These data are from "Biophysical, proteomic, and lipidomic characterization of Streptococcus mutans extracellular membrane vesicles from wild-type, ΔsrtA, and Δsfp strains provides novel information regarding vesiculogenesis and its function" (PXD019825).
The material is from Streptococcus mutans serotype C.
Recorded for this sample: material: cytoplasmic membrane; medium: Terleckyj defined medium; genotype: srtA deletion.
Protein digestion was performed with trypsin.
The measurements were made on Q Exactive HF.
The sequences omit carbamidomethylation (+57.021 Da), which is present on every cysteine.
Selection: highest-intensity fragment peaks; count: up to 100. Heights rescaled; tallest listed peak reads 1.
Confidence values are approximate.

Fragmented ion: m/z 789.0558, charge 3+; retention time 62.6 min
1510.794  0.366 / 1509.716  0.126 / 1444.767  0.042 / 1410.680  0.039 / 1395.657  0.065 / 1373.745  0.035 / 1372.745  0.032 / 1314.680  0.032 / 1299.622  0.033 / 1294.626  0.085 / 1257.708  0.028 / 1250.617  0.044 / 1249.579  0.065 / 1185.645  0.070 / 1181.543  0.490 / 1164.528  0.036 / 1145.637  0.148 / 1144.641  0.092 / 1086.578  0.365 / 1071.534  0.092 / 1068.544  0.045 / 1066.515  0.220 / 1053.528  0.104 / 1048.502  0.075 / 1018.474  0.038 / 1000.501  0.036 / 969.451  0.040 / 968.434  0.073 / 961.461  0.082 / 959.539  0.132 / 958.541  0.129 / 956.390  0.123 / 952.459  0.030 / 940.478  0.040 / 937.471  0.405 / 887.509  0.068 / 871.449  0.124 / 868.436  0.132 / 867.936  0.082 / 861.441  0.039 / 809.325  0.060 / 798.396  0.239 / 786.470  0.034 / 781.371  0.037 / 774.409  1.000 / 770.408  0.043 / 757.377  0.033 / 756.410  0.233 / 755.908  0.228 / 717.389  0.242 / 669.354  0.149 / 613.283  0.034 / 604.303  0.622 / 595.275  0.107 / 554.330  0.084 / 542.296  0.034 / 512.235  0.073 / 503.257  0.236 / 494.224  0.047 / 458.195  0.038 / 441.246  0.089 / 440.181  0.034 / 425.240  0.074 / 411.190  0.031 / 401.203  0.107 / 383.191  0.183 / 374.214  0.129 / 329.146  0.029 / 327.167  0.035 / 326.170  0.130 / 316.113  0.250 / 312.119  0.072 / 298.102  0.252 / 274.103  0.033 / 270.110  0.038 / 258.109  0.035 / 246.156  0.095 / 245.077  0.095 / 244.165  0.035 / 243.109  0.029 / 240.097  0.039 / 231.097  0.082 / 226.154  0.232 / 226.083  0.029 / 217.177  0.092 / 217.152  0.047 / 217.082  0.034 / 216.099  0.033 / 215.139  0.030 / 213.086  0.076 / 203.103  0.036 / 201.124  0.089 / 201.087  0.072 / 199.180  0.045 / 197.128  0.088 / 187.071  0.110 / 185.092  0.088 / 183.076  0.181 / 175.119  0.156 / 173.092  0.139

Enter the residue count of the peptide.
21 residues long.

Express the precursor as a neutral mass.
(m/z − 1.00728) × 3 = 2364.146 Da.

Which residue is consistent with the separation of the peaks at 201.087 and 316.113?
The observed gap, 115.026, agrees with the residue mass of aspartate (D), 115.027.

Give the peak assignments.
173.092 [a2]; 175.119 [y1]; 183.076 [b2-H2O]; 185.092 [internal TT-H2O]; 187.071 [internal AD]; 197.128 [internal IT-H2O]; 201.087 [b2]; 203.103 [internal TT]; 213.086 [internal TE-H2O]; 215.139 [internal IT]; 216.099 [internal NT]; 217.082 [internal DE-CO]; 226.154 [internal PK]; 231.097 [internal TE]; 240.097 [internal EQ-H2O]; 245.077 [internal DE]; 246.156 [y2]; 258.109 [internal EQ]; 298.102 [b3-H2O]; 316.113 [b3]; 329.146 [internal EQA]; 374.214 [y3]; 401.203 [internal ADIT]; 411.190 [b4-H2O]; 441.246 [internal TPKN]; 503.257 [y4]; 512.235 [b5-H2O]; 554.330 [internal PKNTI]; 604.303 [y5]; 613.283 [b6-H2O]; 669.354 [internal PKNTID]; 717.389 [y6]; 757.377 [y7-NH3]; 774.409 [y7]; 867.936 [y15++]; 868.436 [y15++ isotope]; 937.471 [y8]; 1048.502 [y9-H2O]; 1053.528 [b10-H2O]; 1066.515 [y9]; 1071.534 [b10]; 1181.543 [y10]; 1294.626 [y11]; 1410.680 [b13-H2O]; 1509.716 [y13]

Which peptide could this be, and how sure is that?
EADITTPKNTIDEYGLTEQAR
Chance of being right: 99%
Also possible: none